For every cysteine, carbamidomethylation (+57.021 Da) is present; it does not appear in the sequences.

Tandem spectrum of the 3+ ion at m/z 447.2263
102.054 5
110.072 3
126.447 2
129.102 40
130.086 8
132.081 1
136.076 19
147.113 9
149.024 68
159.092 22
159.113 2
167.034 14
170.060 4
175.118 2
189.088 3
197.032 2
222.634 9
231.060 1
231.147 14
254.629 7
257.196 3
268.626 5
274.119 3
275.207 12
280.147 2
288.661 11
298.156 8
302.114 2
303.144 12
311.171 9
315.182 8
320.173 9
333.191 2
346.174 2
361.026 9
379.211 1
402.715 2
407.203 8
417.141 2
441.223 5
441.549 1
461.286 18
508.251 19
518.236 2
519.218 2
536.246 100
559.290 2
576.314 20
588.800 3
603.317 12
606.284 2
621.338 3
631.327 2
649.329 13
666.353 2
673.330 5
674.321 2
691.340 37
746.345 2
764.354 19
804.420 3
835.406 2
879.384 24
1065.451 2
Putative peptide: YRSELDDWKK
Chance of being right: 0.99
Formula: C60H90N16O19
Theoretical neutral mass: 1338.6568 Da
Mass error: +0.2 ppm
Share of listed intensity explained: 76%
Bonds covered: 9 of 9
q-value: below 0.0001
From protein: MEI5 protein (SMACR_08410, A0A8S8ZLR3)
Taxon: Sordaria macrospora
Precursor neutral mass: 1338.657 Da
Order not fixed by the main ion series: none
Labelled peaks:
102.054 5 immonium E
110.072 3 ?
126.447 2 ?
129.102 40 y1-H2O
130.086 8 y1-NH3
132.081 1 ?
136.076 19 immonium Y
147.113 9 y1
149.024 68 ?
159.092 22 immonium W
159.113 2 ?
167.034 14 ?
170.060 4 ?
175.118 2 ?
189.088 3 ?
197.032 2 ?
222.634 9 y3-NH3²⁺
231.060 1 int. DD
231.147 14 y3²⁺
254.629 7 ?
257.196 3 y2-H2O
268.626 5 b4²⁺
274.119 3 int. DW-CO
275.207 12 y2
280.147 2 y4-NH3²⁺
288.661 11 y4²⁺
298.156 8 ?
302.114 2 int. DW
303.144 12 b2-NH3
311.171 9 ?
315.182 8 int. WK
320.173 9 b2
333.191 2 ?
346.174 2 y5²⁺
361.026 9 ?
379.211 1 a3
402.715 2 y6²⁺
407.203 8 b3
417.141 2 int. DDW
441.223 5 precursor-H2O³⁺
441.549 1 precursor-NH3³⁺
461.286 18 y3
508.251 19 a4
518.236 2 b4-H2O
519.218 2 b4-NH3
536.246 100 b4
559.290 2 y4-NH3
576.314 20 y4
588.800 3 y9²⁺
603.317 12 ?
606.284 2 ?
621.338 3 a5
631.327 2 ?
649.329 13 b5
666.353 2 ?
673.330 5 y5-H2O
674.321 2 ?
691.340 37 y5
746.345 2 b6-H2O
764.354 19 b6
804.420 3 y6
835.406 2 ?
879.384 24 b7
1065.451 2 ?

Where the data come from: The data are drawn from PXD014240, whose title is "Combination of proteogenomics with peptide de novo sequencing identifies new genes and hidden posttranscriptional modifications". The sample under study is from Sordaria macrospora. Sample details: strain: R19027 (wild type); genotype: wild type; genome: PRJNA391581; material: mycelium; time: 7 days; medium: BMM liquid medium; method: trypsin digestion, pH 8. Peptides were generated by digestion with trypsin.